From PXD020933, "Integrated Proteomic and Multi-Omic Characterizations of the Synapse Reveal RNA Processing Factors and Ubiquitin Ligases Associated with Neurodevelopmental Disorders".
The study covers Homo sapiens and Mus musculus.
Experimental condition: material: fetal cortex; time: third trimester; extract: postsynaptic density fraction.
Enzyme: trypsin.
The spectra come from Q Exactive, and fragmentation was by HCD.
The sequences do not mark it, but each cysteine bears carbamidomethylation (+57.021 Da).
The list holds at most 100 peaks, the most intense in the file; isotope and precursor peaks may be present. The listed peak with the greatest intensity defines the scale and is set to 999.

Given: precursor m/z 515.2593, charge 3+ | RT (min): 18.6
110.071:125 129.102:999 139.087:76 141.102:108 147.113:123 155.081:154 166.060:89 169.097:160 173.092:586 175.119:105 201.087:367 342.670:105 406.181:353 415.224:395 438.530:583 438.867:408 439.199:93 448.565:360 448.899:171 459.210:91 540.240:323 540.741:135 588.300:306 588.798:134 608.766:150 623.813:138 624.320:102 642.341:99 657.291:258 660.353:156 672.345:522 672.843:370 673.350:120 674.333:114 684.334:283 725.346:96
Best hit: AEPATGGKGDPLSSEK (prob. 90%)
Modified residues: none; Formula: C64H106N18O26; Monoisotopic mass: 1542.7526 Da; Bond coverage: 5 of 15; Protein match: G protein-regulated inducer of neurite outgrowth 1 (GPRIN1, Q7Z2K8); Protein's organism: Homo sapiens; Neutral mass: 1542.756 Da; Order not fixed by the main ion series: A1-E2, T5-D10, P11-E15
Identified fragments:
mz,ion
147.113,y1
660.353,y6
588.300,y12^2
623.813,y13^2
672.345,y14^2
448.565,y14^3
201.087,b2
129.102,y1-18
642.341,y6-18
173.092,a2
448.899,y14^3 13C
588.798,y12^2 13C
624.320,y13^2 13C
672.843,y14^2 13C
673.350,y14^2 13C2